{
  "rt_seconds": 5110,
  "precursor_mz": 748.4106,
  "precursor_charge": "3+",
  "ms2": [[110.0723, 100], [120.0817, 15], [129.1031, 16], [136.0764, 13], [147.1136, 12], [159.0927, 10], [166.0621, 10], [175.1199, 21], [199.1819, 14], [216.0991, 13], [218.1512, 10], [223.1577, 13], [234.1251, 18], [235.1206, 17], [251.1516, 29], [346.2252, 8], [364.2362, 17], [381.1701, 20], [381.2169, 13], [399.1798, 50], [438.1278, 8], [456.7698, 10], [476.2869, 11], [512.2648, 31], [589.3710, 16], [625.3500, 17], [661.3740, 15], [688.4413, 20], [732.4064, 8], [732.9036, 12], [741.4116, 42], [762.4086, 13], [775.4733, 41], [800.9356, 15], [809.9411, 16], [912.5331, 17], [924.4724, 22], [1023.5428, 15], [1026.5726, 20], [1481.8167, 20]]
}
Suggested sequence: NFHLIHPSASINHSVLSTLR (0.99)
Monoisotopic mass: 2242.1971 Da; Precursor mass error: +5.7 ppm; Explained intensity: 79%; Taxon: Candida albicans; Order not fixed by the main ion series: N1-F2, P7-I11, S17-L19
Explained peaks:
175.1199	y1
476.2869	y4
589.3710	y5
688.4413	y6
775.4733	y7
912.5331	y8
456.7698	y8++
1026.5726	y9
1481.8167	y14
741.4116	y14++
809.9411	y15++
661.3740	y18+++
399.1798	b3
512.2648	b4
625.3500	b5
762.4086	b6
732.4064	y14-H2O++
732.9036	y14-NH3++
800.9356	y15-H2O++
381.1701	b3-H2O
234.1251	a2
223.1577	internal-HL-CO
235.1206	internal-HP
251.1516	internal-HL
364.2362	internal-HLI
110.0723	Imm-H
120.0817	Imm-F

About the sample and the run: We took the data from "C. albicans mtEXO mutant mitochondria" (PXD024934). Species of origin: Candida albicans. Sample details: material: isolated mitochondria; extract: FASP trypsin digest. The enzyme used for digestion was trypsin. Fragmentation by HCD; spectra measured on LTQ Orbitrap Elite.